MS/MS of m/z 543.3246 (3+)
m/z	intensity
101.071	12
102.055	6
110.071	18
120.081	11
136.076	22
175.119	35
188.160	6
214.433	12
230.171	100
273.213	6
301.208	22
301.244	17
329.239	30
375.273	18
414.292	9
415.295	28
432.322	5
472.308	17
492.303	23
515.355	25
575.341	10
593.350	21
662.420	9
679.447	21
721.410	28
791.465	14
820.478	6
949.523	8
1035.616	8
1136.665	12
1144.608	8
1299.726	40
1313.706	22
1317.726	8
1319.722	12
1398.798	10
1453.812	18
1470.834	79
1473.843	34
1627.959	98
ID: [TMT6plex]-VYTQVEFK[TMT6plex]R [confident]
PTMs: a TMT 6/10/11-plex tag on the N-terminus and a TMT 6/10/11-plex tag on K8 | Elemental formula: C70[13C]8H124N16[15N]2O19 | Theoretical neutral mass: 1626.9499 Da | Error: +1.3 ppm | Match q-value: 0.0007 | Source protein: Large ribosomal subunit protein mL40 (MRPL40, Q9NQ50) | Organism: Homo sapiens | Observed mass: 1626.952 Da | Order taken from the database: F7-K8
Peak annotations: imm Q (101.071); imm E (102.055); imm F (120.081); imm Y (136.076); y1 (175.119); tag ion (230.171); a1 (301.244); b1 (329.239); b2 (492.303); y2-NH3 (515.355); b3-H2O (575.341); b3 (593.350); y3-NH3 (662.420); y3 (679.447); b4 (721.410); y4-NH3 (791.465); b5 (820.478); b6 (949.523); y6 (1035.616); y7 (1136.665); y8 (1299.726); parent (1627.959)

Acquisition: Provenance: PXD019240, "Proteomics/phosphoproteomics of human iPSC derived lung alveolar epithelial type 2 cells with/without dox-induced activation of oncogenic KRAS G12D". Material from Homo sapiens was analysed. Sample details: strain: iPSC line with NKX2-1 GFP and SFTPC tdTomato reporters; material: iPSC-derived alveolar epithelial type 2 cells; genotype: doxycycline-inducible KRAS G12D in AAVS1; extract: whole proteome; tmt mix: doxycycline vs vehicle. Digestion protease: trypsin. Recorded on Q Exactive HF-X. Charge deconvolution was applied to those fragments whose charge was readable.